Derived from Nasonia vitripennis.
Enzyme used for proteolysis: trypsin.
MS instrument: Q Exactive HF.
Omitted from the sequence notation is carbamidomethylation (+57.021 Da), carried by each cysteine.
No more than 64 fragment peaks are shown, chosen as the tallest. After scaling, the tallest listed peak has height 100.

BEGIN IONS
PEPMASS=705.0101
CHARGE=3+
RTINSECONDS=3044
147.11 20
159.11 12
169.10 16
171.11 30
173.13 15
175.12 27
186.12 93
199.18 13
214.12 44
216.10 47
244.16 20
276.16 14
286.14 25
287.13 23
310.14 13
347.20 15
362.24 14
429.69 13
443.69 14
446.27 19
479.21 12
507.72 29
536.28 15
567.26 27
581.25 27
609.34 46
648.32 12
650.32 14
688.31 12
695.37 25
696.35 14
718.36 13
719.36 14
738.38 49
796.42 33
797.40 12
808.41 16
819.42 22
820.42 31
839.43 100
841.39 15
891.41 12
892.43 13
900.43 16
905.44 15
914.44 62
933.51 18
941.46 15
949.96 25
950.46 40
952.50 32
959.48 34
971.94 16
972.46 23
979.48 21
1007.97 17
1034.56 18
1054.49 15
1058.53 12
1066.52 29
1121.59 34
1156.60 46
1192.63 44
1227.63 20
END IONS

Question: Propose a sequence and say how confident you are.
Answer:
- VADPDHNHAGFLTEYVATR	99%

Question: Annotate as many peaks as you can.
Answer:
- 839.43: y7
- 914.44: y16++
- 738.38: y6
- 1156.60: y10
- 609.34: y5
- 952.50: y8
- 171.11: b2
- 507.72: b10++
- 175.12: y1
- 581.25: b11++
- 286.14: b3
- 1227.63: y11
- 446.27: y4
- 808.41: y14++
- 971.94: y17++
- 347.20: y3
- 905.44: y16-H2O++
- 276.16: y2
- 443.69: b8++
- 688.31: b13++
- 479.21: b9++
Probably mixed in: NVVGYDKDYVYTFADSKK [z=3] - y1 147.11, b2 214.12, y3 362.24, y6 695.37, y7 796.42, b8 891.41, y8 959.48